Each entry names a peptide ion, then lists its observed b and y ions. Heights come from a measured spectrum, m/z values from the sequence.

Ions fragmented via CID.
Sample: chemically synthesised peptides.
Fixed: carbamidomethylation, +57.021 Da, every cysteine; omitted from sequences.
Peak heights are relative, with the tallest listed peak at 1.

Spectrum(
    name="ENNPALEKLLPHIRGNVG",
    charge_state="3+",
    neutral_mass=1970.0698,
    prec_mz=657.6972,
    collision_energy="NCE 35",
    peaks=[
    (1332.77,0.001,"y_12"),
    (1219.67,0.001,"b_11"),
    (1203.73,0.006,"y_11"),
    (1122.62,0.074,"b_10"),
    (1075.64,0.020,"y_10"),
    (1009.53,0.040,"b_9"),
    (962.55,0.052,"y_9"),
    (948.53,0.015,"b_17^2"),
    (921.52,0.018,"y_17^2"),
    (898.99,0.043,"b_16^2"),
    (896.45,0.020,"b_8"),
    (864.50,0.278,"y_16^2"),
    (849.47,0.746,"y_8"),
    (841.97,0.015,"b_15^2"),
    (813.46,0.022,"b_14^2"),
    (807.48,1.000,"y_15^2"),
    (768.35,0.028,"b_7"),
    (758.95,0.137,"y_14^2"),
    (752.42,0.109,"y_7"),
    (735.41,0.024,"b_13^2"),
    (723.43,0.229,"y_13^2"),
    (678.87,0.012,"b_12^2"),
    (666.89,0.119,"y_12^2"),
    (639.31,0.208,"b_6"),
    (615.36,0.270,"y_6"),
    (610.34,0.045,"b_11^2"),
    (602.37,0.200,"y_11^2"),
    (561.81,0.054,"b_10^2"),
    (538.32,0.036,"y_10^2"),
    (526.23,0.036,"b_5"),
    (505.27,0.019,"b_9^2"),
    (502.27,0.057,"y_5"),
    (481.78,0.170,"y_9^2"),
    (455.19,0.008,"b_4"),
    (448.73,0.009,"b_8^2"),
    (425.24,0.615,"y_8^2"),
    (376.71,0.118,"y_7^2"),
    (358.14,0.033,"b_3"),
    (346.17,0.017,"y_4"),
    (308.18,0.004,"y_6^2"),
    (289.15,0.001,"y_3"),
    (244.09,0.047,"b_2")
]
)

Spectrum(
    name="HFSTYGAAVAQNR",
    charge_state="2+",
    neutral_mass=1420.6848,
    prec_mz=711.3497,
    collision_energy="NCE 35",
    peaks=[
    (1284.63,0.189,"y_12"),
    (1247.58,0.013,"b_12"),
    (1137.56,1.000,"y_11"),
    (1133.54,0.024,"b_11"),
    (1050.53,0.249,"y_10"),
    (1005.48,0.048,"b_10"),
    (949.48,0.215,"y_9"),
    (934.44,0.139,"b_9"),
    (835.37,0.077,"b_8"),
    (786.42,0.395,"y_8"),
    (764.34,0.074,"b_7"),
    (729.40,0.087,"y_7"),
    (693.30,0.170,"b_6"),
    (658.36,0.168,"y_6"),
    (642.82,0.032,"y_12^2"),
    (636.28,0.101,"b_5"),
    (624.29,0.001,"b_12^2"),
    (587.33,0.117,"y_5"),
    (569.29,0.003,"y_11^2"),
    (567.27,0.001,"b_11^2"),
    (525.77,0.005,"y_10^2"),
    (488.26,0.178,"y_4"),
    (475.25,0.002,"y_9^2"),
    (473.21,0.022,"b_4"),
    (467.72,0.001,"b_9^2"),
    (418.19,0.004,"b_8^2"),
    (417.22,0.039,"y_3"),
    (393.71,0.002,"y_8^2"),
    (382.67,0.002,"b_7^2"),
    (372.17,0.029,"b_3"),
    (365.20,0.001,"y_7^2"),
    (347.15,0.001,"b_6^2"),
    (289.16,0.015,"y_2"),
    (285.13,0.400,"b_2")
]
)

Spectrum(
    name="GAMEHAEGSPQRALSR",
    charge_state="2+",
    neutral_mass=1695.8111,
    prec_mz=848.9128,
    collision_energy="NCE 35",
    peaks=[
    (1522.71,0.069,"b_15"),
    (1437.72,0.006,"y_13"),
    (1435.67,0.039,"b_14"),
    (1322.59,0.014,"b_13"),
    (1308.68,0.008,"y_12"),
    (1251.55,0.055,"b_12"),
    (1171.62,0.030,"y_11"),
    (1100.58,0.034,"y_10"),
    (1095.45,0.026,"b_11"),
    (971.54,0.479,"y_9"),
    (967.39,0.005,"b_10"),
    (914.52,0.027,"y_8"),
    (870.34,0.092,"b_9"),
    (827.48,0.227,"y_7"),
    (820.40,0.071,"y_15^2"),
    (783.31,0.080,"b_8"),
    (761.86,0.055,"b_15^2"),
    (726.29,0.496,"b_7"),
    (719.36,0.056,"y_13^2"),
    (718.34,0.131,"b_14^2"),
    (661.80,0.068,"b_13^2"),
    (654.84,1.000,"y_12^2"),
    (626.28,0.034,"b_12^2"),
    (602.37,0.027,"y_5"),
    (597.24,0.231,"b_6"),
    (586.31,0.063,"y_11^2"),
    (526.21,0.125,"b_5"),
    (486.27,0.078,"y_9^2"),
    (484.20,0.012,"b_10^2"),
    (446.27,0.104,"y_4"),
    (435.67,0.010,"b_9^2"),
    (392.16,0.002,"b_8^2"),
    (389.15,0.012,"b_4"),
    (375.24,0.036,"y_3"),
    (262.15,0.012,"y_2"),
    (260.11,0.007,"b_3")
]
)

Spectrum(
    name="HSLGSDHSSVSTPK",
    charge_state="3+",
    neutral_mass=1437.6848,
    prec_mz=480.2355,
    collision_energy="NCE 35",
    peaks=[
    (1101.52,0.016,"y_11"),
    (1094.49,0.002,"b_11"),
    (1044.50,0.003,"y_10"),
    (1007.45,0.014,"b_10"),
    (957.46,0.006,"y_9"),
    (908.39,0.004,"b_9"),
    (842.44,0.024,"y_8"),
    (821.35,0.006,"b_8"),
    (734.32,0.023,"b_7"),
    (705.38,0.800,"y_7"),
    (651.32,1.000,"y_13^2"),
    (618.35,0.561,"y_6"),
    (607.80,0.386,"y_12^2"),
    (598.27,0.401,"b_12^2"),
    (597.26,0.615,"b_6"),
    (551.26,0.212,"y_11^2"),
    (547.75,0.079,"b_11^2"),
    (531.31,0.145,"y_5"),
    (522.75,0.030,"y_10^2"),
    (504.23,0.153,"b_10^2"),
    (482.24,0.004,"b_5"),
    (454.70,0.084,"b_9^2"),
    (432.25,0.129,"y_4"),
    (421.72,0.437,"y_8^2"),
    (411.18,0.467,"b_8^2"),
    (395.20,0.026,"b_4"),
    (367.66,0.637,"b_7^2"),
    (353.19,0.005,"y_7^2"),
    (345.21,0.155,"y_3"),
    (338.18,0.040,"b_3"),
    (266.16,0.001,"y_5^2"),
    (244.17,0.278,"y_2"),
    (225.10,0.345,"b_2"),
    (198.11,0.001,"b_4^2"),
    (173.11,0.010,"y_3^2"),
    (147.11,0.023,"y_1")
]
)